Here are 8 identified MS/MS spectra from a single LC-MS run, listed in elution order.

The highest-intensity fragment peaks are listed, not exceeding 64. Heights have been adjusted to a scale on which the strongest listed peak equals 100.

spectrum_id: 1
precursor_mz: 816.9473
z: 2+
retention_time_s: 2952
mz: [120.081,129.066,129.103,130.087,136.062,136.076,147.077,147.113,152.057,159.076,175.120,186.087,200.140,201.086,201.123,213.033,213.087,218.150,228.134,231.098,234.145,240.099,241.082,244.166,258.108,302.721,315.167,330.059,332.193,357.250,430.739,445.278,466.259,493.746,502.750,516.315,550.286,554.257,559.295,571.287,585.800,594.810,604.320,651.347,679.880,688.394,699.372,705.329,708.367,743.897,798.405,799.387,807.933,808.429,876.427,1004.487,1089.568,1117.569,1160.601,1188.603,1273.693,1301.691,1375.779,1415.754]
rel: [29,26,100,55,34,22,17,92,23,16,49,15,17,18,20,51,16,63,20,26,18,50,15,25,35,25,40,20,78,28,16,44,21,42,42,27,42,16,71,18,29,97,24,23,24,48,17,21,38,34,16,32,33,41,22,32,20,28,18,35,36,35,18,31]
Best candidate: EQPHREVQLALNAK
Assignment confidence: 99%
Chemical formula: C70H117N23O22
Precursor error: +3.5 ppm
Intensity explained: 70%
Backbone bonds with an ion: 8 of 13
Observed mass: 1631.880 Da
Peak identities:
y1	147.113
y2	218.150
y3	332.193
y4	445.278
y5	516.315
y12	1375.779
y12^2	688.394
b2	258.108
b7	876.427
b8	1004.487
b8^2	502.750
b9	1117.569
b9^2	559.295
b10	1188.603
b10^2	594.810
b11	1301.691
b11^2	651.347
b12	1415.754
b12^2	708.367
b13^2	743.897
y1-18	129.103
y1-17	130.087
y2-18	200.140
y2-17	201.123
y3-17	315.167
y12-17^2	679.880
b2-18	240.099
b2-17	241.082
b8-18^2	493.746
b9-18^2	550.286
b10-18^2	585.800
b12-18^2	699.372
a11	1273.693
prec-18^2	807.933
prec-17^2	808.429
int. NA	186.087
int. VQ	228.134

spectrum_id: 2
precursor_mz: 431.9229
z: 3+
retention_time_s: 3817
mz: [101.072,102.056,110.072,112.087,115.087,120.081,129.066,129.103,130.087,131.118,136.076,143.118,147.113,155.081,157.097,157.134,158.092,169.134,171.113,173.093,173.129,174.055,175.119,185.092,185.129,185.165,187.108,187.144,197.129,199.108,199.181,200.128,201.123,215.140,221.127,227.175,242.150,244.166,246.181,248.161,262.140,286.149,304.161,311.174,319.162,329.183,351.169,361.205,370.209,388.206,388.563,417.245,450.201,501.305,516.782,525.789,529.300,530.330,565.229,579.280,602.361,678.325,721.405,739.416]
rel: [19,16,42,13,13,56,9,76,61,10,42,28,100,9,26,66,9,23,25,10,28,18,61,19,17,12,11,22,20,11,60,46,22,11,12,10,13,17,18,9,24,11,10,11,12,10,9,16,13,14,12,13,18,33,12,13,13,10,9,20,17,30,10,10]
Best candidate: LLQSIHTPGTVK
Assignment confidence: 99%
Chemical formula: C58H100N16O17
Precursor error: +1.3 ppm
Intensity explained: 37%
Backbone bonds with an ion: 6 of 11
Organism: Caenorhabditis elegans
Observed mass: 1292.747 Da
Peak identities:
y1	147.113
y2	246.181
y5	501.305
y6	602.361
y7	739.416
y7^2	370.209
b2	227.175
y1-18	129.103
y1-17	130.087
y5-18^2	242.150
y7-18	721.405
y7-18^2	361.205
y10-17^2	525.789
a2	199.181
int. LQS-18	311.174
int. LQS	329.183
Q immonium	101.072
H immonium	110.072

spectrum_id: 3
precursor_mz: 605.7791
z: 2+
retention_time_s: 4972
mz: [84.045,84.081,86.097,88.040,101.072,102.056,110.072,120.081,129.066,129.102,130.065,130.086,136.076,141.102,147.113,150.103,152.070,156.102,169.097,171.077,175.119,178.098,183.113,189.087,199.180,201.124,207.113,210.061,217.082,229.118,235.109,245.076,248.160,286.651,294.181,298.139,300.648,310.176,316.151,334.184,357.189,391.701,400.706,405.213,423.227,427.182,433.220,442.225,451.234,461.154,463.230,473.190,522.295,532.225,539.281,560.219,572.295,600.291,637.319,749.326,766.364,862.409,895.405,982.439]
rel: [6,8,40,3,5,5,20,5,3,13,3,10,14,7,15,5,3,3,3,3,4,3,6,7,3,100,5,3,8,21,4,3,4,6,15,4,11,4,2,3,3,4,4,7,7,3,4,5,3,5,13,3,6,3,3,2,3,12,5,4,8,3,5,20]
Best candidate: DLSEEDVEFK
Assignment confidence: 99%
Chemical formula: C52H79N11O22
Precursor error: +2.9 ppm
Intensity explained: 64%
Backbone bonds with an ion: 8 of 9
Organism: Caenorhabditis elegans
Observed mass: 1209.544 Da
Peak identities:
y1	147.113
y2	294.181
y3	423.227
y4	522.295
y5	637.319
y6	766.364
y7	895.405
y8	982.439
b2	229.118
b3	316.151
y1-18	129.102
y1-17	130.086
y3-18	405.213
b3-18	298.139
b4-18	427.182
a1	88.040
a2	201.124
int. SE-28	189.087
int. SE	217.082
int. ED	245.076
int. SEED	461.154
int. EEDV	473.190
E-18 immonium	84.045
K-17 immonium	84.081
L/I immonium	86.097
E immonium	102.056
F immonium	120.081

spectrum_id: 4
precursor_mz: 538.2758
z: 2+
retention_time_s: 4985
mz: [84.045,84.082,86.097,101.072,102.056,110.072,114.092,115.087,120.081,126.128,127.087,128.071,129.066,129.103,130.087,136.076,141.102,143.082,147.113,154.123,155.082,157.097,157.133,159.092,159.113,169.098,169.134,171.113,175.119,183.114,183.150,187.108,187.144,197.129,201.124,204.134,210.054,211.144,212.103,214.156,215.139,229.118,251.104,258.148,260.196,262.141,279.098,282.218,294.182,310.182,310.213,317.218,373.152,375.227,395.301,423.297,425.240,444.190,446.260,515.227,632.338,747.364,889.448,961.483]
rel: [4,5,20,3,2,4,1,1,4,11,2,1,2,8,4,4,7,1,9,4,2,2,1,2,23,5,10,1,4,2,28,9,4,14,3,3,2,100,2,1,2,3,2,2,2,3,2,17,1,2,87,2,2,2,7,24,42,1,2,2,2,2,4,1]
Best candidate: SVAADWALDK
Assignment confidence: 99%
Chemical formula: C48H74N12O16
Precursor error: +2.3 ppm
Intensity explained: 19%
Backbone bonds with an ion: 8 of 9
Organism: Caenorhabditis elegans
Observed mass: 1074.537 Da
Peak identities:
y1	147.113
y2	262.141
y3	375.227
y4	446.260
y5	632.338
y6	747.364
y8	889.448
b2	187.108
b3	258.148
y1-18	129.103
y1-17	130.087
b2-18	169.098
a2	159.113
K-17 immonium	84.082
L/I immonium	86.097
W immonium	159.092

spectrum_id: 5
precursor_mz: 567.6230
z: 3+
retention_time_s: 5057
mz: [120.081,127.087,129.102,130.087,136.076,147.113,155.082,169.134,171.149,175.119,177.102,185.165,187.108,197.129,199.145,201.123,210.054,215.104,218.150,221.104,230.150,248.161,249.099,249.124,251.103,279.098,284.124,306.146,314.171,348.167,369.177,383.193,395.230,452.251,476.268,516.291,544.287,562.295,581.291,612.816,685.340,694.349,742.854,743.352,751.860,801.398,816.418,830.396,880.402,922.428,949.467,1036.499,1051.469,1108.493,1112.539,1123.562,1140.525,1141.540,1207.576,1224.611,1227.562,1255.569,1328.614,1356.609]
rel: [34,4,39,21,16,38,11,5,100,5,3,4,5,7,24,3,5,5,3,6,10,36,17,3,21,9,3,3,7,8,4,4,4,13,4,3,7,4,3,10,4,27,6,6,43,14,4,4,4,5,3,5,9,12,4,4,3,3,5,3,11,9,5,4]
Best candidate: VVDYTGDRTIEGFTK
Assignment confidence: 99%
Chemical formula: C75H117N19O26
Precursor error: +3.2 ppm
Intensity explained: 72%
Backbone bonds with an ion: 11 of 14
Organism: Caenorhabditis elegans
Observed mass: 1699.847 Da
Peak identities:
y1	147.113
y2	248.161
y3	395.230
y4	452.251
y5	581.291
y8^2	476.268
y10^2	562.295
y11^2	612.816
y12^2	694.349
y13^2	751.860
y14^2	801.398
b2	199.145
b3	314.171
y1-18	129.102
y1-17	130.087
y2-18	230.150
y12-18^2	685.340
y13-18^2	742.854
y13-17^2	743.352
a2	171.149
int. VD-28	187.108
int. VD	215.104
int. FT	249.124
int. DY-28	251.103
int. DY	279.098
int. GFT	306.146
F immonium	120.081
Y immonium	136.076

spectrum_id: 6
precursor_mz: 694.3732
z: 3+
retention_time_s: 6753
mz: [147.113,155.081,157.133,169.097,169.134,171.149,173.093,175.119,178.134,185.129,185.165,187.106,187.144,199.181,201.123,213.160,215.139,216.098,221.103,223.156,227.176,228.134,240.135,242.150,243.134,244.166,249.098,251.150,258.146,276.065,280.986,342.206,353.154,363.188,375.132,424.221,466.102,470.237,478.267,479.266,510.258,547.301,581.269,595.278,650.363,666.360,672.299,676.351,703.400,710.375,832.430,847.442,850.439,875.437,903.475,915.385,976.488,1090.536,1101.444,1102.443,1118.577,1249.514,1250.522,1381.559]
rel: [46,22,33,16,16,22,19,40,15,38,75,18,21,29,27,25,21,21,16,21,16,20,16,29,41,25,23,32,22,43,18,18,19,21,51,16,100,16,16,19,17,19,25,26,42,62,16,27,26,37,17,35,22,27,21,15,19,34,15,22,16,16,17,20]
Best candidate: LQQHLTEIASLHTVFSEK
Assignment confidence: 99%
Chemical formula: C93H149N25O29
Precursor error: +1.2 ppm
Intensity explained: 20%
Backbone bonds with an ion: 9 of 17
Organism: Caenorhabditis elegans
Observed mass: 2080.098 Da
Peak identities:
y1	147.113
y3	363.188
y4	510.258
y6	710.375
y7	847.442
y7^2	424.221
y10	1118.577
b2	242.150
b7	850.439
b16^2	903.475
y2-18	258.146
y3-18^2	173.093
b6-18	703.400
b7-18	832.430
Probably mixed in: VLC[Carbamidomethyl]DVIMFGENESDGHEK (3+, m/z 693.64): b2 213.160, y4 470.237, y6 672.299, y8 915.385, y10 1101.444

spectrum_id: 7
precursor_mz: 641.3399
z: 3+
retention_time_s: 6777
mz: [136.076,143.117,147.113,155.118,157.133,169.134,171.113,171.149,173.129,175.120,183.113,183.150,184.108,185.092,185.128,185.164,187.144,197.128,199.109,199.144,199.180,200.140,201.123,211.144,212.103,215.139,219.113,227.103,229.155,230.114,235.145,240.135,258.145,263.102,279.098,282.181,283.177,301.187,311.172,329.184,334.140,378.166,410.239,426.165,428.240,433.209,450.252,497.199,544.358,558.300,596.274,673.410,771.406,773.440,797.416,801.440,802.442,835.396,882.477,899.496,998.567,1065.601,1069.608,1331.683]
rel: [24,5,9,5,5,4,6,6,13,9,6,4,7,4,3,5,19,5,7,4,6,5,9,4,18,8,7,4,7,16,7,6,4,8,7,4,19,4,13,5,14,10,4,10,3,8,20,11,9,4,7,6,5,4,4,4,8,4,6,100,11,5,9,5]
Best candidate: AGTVVYDFAVPEEQRLK
Assignment confidence: 99%
Chemical formula: C87H136N22O27
Precursor error: +1.7 ppm
Intensity explained: 72%
Backbone bonds with an ion: 9 of 16
Organism: Caenorhabditis elegans
Observed mass: 1920.998 Da
Peak identities:
y1	147.113
y4	544.358
y6	802.442
y7	899.496
y7^2	450.252
y8	998.567
y9	1069.608
y11	1331.683
y13^2	797.416
b3	230.114
b4	329.184
y3-17^2	200.140
y7-17	882.477
b3-18	212.103
b4-18	311.172
b5-18	410.239
b8-18	835.396
a4	301.187
int. AV-28	143.117
int. VP-28	169.134
int. AV	171.113
int. VV-28	171.149
int. TV-28	173.129
int. TV-18	183.113
int. VP	197.128
int. PE-28	199.109
int. VV	199.144
int. TV	201.123
int. FA	219.113
int. PE	227.103
int. GTV-18	240.135
int. GTV	258.145
int. DF	263.102
int. YD	279.098
int. DFA	334.140
int. VYD	378.166
int. YDF	426.165
int. DFAV	433.209
Y immonium	136.076

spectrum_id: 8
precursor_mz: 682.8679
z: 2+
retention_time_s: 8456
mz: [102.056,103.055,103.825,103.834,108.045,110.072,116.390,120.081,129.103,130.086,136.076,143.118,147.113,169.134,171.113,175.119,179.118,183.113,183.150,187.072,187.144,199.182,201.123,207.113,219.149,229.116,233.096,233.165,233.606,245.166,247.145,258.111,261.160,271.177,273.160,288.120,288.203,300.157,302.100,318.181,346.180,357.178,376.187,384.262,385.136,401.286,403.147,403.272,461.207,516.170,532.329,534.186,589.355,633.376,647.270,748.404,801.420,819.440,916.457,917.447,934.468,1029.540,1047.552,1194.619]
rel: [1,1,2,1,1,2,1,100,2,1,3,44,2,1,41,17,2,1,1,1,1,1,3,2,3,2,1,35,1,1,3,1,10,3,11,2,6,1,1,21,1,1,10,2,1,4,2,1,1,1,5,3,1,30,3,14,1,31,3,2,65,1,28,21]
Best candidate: AVFLDADTMIIR
Assignment confidence: 99%
Chemical formula: C61H101N15O18S
Precursor error: +3.1 ppm
Intensity explained: 89%
Backbone bonds with an ion: 10 of 11
Organism: Caenorhabditis elegans
Observed mass: 1363.721 Da
Peak identities:
y1	175.119
y2	288.203
y3	401.286
y4	532.329
y5	633.376
y6	748.404
y7	819.440
y8	934.468
y9	1047.552
y10	1194.619
b2	171.113
b3	318.181
y2-17	271.177
y3-17	384.262
y8-18	916.457
y8-17	917.447
y9-18	1029.540
a2	143.118
int. DA	187.072
int. VF-28	219.149
int. TM	233.096
int. FL-28	233.165
int. VF	247.145
int. FL	261.160
int. ADT	288.120
int. LDA	300.157
int. DAD	302.100
int. TMI	346.180
int. FLD	376.187
int. DADT	403.147
int. DTMI	461.207
F immonium	120.081

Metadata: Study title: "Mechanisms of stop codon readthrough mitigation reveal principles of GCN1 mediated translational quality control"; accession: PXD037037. Species listed for the study: Caenorhabditis elegans and Homo sapiens. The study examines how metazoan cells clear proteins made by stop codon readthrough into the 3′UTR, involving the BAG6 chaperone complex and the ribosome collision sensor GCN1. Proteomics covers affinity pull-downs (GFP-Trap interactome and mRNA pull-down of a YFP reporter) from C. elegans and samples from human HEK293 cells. Proteins were digested with trypsin. The instrument in this experiment was Q Exactive HF; ions were fragmented by HCD.